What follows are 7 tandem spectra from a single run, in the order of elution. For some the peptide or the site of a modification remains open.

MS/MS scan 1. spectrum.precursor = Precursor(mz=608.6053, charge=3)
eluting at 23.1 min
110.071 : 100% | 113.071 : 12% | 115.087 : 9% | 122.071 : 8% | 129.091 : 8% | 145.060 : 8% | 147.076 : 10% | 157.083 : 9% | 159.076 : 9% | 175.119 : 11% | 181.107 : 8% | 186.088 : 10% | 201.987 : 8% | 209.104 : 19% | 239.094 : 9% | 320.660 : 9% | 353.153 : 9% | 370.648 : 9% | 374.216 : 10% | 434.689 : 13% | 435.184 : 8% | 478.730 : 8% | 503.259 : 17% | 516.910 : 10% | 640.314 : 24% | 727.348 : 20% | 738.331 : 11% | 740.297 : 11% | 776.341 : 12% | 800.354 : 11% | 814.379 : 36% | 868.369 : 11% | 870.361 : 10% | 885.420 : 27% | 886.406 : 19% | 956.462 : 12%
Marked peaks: H immonium at 110.071, y7 at 814.379, y8 at 885.420, y5 at 640.314, y6 at 727.348, b2 at 209.104, y4 at 503.259, b9++ at 434.689, y9 at 956.462, b8 at 740.297, b9 at 868.369, y1 at 175.119, y3 at 374.216, int. GQ at 186.088, int. AS at 159.076, y5++ at 320.660, b8++ at 370.648, y9++ at 478.730, a2 at 181.107, int. SG at 145.060
Suggested sequence: HAENSSGGQAASSHEQAR (99%)

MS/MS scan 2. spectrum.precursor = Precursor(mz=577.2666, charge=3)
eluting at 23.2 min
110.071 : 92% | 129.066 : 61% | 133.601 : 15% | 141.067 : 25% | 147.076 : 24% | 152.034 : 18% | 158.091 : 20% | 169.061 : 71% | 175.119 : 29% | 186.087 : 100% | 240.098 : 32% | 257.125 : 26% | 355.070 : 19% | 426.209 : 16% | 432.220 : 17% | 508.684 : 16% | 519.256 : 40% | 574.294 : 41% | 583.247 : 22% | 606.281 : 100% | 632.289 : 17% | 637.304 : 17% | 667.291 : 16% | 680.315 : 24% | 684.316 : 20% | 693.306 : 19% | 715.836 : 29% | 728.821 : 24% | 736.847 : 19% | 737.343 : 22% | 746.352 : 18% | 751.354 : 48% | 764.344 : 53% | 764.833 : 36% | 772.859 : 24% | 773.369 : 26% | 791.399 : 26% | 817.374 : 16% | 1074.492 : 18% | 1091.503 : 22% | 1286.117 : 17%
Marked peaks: b2 at 186.087, y6 at 606.281, H immonium at 110.071, b2-NH3 at 169.061, int. AG at 129.066, y15-NH3++ at 764.344, y5 at 519.256, b3-NH3 at 240.098, y1 at 175.119, b3 at 257.125, y14-NH3++ at 728.821, y15++ at 772.859, y10 at 1091.503, y14++ at 737.343, a2 at 158.091, y13-NH3++ at 693.306, y10-NH3 at 1074.492, y7-NH3 at 746.352, y4 at 432.220, y8-NH3 at 817.374
Suggested sequence: GQAASSHEQAR[Deamidated]SSAGER (45%); GQAASSHEQ[Deamidated]ARSSAGER (40%)
The fragments leave the site open.

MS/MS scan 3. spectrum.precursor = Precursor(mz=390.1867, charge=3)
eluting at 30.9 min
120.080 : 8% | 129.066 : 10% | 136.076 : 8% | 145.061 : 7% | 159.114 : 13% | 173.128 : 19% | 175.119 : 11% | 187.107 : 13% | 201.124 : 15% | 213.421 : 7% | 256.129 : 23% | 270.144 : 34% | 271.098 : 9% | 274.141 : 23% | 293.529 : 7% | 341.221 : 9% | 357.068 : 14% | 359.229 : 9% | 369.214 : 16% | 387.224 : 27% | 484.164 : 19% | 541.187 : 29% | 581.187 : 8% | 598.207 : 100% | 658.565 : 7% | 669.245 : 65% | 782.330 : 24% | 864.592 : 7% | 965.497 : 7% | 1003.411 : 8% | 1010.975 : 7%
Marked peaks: y5 at 598.207, y6 at 669.245, b3-H2O at 270.144, y4 at 541.187, b4 at 387.224, y7 at 782.330, int. SSV-H2O at 256.129, int. SSV at 274.141, y3 at 484.164, a2 at 173.128, b4-H2O at 369.214, b2 at 201.124, int. SV-CO at 159.114, int. SV at 187.107, y1 at 175.119, int. AG at 129.066, int. VLAG at 341.221, y4++ at 271.098, a4 at 359.229, y5-NH3 at 581.187, int. GS at 145.061
Suggested sequence: ISSVLAGGSC[Cysteinyl]R (85%)

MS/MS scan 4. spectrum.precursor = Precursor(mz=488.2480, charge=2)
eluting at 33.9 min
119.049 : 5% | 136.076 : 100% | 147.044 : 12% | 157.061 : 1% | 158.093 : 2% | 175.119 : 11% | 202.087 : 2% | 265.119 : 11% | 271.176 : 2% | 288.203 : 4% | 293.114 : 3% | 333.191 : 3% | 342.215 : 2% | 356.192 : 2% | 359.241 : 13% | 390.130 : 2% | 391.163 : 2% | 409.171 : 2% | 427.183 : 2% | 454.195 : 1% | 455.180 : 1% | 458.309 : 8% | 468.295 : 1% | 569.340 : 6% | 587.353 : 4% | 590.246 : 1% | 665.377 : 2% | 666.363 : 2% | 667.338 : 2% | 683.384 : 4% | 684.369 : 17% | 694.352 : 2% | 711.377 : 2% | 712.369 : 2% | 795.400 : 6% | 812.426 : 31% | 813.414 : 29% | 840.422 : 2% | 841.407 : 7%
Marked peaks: Y immonium at 136.076, y7 at 812.426, y3 at 359.241, a2 at 265.119, y1 at 175.119, y4 at 458.309, y7-NH3 at 795.400, y5 at 569.340, y6 at 683.384, y2 at 288.203, y6-H2O++ at 333.191, b2 at 293.114, y2-NH3 at 271.176, y3-NH3 at 342.215, b3-NH3 at 390.130, y6-NH3 at 666.363, y6-H2O at 665.377, y1-NH3 at 158.093, int. ENE[Dehydrated]V at 454.195
Suggested sequence: YENE[Dehydrated]VALR (90%)

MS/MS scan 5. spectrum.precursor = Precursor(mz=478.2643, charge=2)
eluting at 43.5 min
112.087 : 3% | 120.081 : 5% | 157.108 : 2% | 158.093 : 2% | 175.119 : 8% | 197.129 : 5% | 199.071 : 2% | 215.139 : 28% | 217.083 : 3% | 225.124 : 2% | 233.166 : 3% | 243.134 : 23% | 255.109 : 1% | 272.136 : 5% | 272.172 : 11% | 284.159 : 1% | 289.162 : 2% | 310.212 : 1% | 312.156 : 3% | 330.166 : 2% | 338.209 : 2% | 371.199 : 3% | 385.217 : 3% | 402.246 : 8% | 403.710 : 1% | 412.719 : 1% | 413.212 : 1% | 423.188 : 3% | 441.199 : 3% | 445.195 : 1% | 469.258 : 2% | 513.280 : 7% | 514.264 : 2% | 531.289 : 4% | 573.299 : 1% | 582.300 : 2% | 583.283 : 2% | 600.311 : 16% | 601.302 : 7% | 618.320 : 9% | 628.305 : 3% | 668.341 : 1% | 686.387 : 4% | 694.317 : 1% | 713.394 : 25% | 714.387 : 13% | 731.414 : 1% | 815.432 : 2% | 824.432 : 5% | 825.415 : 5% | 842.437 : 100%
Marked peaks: y7 at 842.437, a2 at 215.139, y6 at 713.394, b2 at 243.134, y5 at 600.311, y1 at 175.119, y3 at 402.246, y4-H2O at 513.280, y7-NH3 at 825.415, y7-H2O at 824.432, y2-NH3 at 272.136, y4 at 531.289, int. EIS[Dehydrated] at 312.156, R-NH3 immonium at 112.087, y3-NH3 at 385.217, int. EIS[Dehydrated]E at 441.199, y2 at 289.162, p-H2O++ at 469.258, y1-NH3 at 158.093, int. S[Dehydrated]E at 199.071, y4-NH3 at 514.264, y5-H2O at 582.300, b2-H2O at 225.124, b3-H2O at 338.209, y5-NH3 at 583.283, y1-H2O at 157.108, y7-H2O++ at 412.719, y7-NH3++ at 413.212
Suggested sequence: IEIS[Dehydrated]ELNR (70%); IEISE[Dehydrated]LNR (20%)
The fragments leave the site open.

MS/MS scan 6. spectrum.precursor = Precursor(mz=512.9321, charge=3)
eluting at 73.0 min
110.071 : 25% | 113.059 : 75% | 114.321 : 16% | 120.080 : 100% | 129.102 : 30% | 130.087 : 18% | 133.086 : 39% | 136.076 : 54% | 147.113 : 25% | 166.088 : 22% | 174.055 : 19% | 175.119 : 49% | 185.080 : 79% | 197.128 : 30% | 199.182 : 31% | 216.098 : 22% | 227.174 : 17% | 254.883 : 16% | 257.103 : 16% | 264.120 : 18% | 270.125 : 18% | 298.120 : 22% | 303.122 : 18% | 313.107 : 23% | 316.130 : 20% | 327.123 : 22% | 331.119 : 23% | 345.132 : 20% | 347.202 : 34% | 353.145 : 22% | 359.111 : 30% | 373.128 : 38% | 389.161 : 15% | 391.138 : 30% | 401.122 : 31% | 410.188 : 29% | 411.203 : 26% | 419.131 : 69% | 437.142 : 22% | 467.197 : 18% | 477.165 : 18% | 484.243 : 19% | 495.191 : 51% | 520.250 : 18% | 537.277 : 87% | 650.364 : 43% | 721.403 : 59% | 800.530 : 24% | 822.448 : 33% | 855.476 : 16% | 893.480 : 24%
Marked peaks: y4 at 537.277, y6 at 721.403, y1 at 175.119, y5 at 650.364, y3 at 347.202, y7 at 822.448, b3-H2O at 411.203, y8 at 893.480, b2-H2O at 298.120, b2 at 316.130, y4-NH3 at 520.250
Suggested sequence: EWISQATAIW[Trp->Kynurenin]TAR (90%)

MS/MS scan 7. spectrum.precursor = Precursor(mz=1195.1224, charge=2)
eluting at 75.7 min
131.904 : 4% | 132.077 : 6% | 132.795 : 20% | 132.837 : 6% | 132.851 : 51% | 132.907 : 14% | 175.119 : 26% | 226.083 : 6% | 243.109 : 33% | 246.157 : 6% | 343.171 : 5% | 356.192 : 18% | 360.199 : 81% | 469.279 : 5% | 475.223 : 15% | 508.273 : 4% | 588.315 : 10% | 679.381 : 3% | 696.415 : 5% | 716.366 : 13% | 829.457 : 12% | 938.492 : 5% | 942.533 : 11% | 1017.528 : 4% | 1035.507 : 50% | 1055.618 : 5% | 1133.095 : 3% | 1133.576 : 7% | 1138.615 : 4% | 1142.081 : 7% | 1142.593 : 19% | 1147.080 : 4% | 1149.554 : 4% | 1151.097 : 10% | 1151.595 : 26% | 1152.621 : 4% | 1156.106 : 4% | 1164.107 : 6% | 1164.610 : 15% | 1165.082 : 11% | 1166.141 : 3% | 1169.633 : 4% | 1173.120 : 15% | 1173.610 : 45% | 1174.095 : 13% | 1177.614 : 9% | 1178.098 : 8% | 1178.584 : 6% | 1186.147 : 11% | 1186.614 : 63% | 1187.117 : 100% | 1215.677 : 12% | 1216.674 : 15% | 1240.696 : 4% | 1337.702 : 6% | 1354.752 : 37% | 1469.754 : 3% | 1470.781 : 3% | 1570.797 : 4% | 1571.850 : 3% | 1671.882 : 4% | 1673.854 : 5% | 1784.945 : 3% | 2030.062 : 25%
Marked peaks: -
Suggested sequence: unknown

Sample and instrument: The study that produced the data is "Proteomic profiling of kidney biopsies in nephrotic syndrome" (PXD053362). Material from Homo sapiens was analysed. Recorded for this sample: material: laser-microdissected kidney biopsy tissue (FFPE); clinical group: idiopathic nephrotic syndrome. The proteins had been digested by trypsin. The measurements used Orbitrap Exploris 480 as the mass spectrometer and HCD for fragmentation.